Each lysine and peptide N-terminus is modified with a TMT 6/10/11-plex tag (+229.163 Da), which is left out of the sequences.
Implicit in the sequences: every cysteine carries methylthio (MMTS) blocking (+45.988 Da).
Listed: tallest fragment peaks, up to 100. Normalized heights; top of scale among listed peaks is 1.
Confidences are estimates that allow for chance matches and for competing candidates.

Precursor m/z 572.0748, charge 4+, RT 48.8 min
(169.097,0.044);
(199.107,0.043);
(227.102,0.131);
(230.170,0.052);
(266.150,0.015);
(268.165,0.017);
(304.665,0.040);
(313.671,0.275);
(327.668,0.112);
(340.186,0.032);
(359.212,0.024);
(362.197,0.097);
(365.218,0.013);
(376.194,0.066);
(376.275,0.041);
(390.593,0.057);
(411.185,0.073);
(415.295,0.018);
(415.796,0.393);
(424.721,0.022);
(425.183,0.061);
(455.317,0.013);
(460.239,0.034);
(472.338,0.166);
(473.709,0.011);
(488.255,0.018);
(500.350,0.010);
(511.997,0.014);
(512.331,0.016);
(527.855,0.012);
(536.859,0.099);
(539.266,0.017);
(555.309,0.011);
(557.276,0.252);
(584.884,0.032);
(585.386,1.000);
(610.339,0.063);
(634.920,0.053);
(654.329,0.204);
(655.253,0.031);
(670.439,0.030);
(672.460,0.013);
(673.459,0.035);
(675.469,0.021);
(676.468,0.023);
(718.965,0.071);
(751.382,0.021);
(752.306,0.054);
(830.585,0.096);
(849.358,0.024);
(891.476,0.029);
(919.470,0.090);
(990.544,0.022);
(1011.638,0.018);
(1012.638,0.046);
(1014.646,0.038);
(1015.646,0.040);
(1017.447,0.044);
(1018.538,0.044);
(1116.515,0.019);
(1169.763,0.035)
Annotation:
376.275	y1
830.585	y3
415.796	y3++
472.338	y4++
536.859	y5++
1169.763	y6
585.386	y6++
390.593	y6+++
634.920	y7++
670.439	y8++
718.965	y9++
511.997	y10+++
359.212	b1
488.255	b2
655.253	b3
752.306	b4
849.358	b5
1017.447	b7
1116.515	b8
527.855	y5-H2O++
557.276	b3-H3PO4
654.329	b4-H3PO4
751.382	b5-H3PO4
919.470	b7-H3PO4
1018.538	b8-H3PO4
169.097	int(PA)
199.107	int(PE-CO)
227.102	int(PE)
266.150	int(PPA)
268.165	int(PAV)
340.186	int(PEI)
365.218	int(PPAV)
455.317	int(PK)
230.170	whole tag
512.331	y10+++ iso1
Best match: EES(ph)PPPAVPEIPKK
Reliability: 0.99
Mods: phosphorylation on S3
Molecular formula: C93[13C]12H173N19[15N]3O31P
Monoisotopic mass: 2284.2688 Da
Error: +0.5 ppm
Explained intensity: 73%
Bond coverage: 12 of 13
Protein match: Titin (Ttn, A2ASS6)
Residues: 10279-10292
Stretches of unproven order: P12-K13

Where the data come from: The sample was sourced from Mus musculus. The protease used was trypsin. Note that the instrument was Orbitrap Fusion Lumos.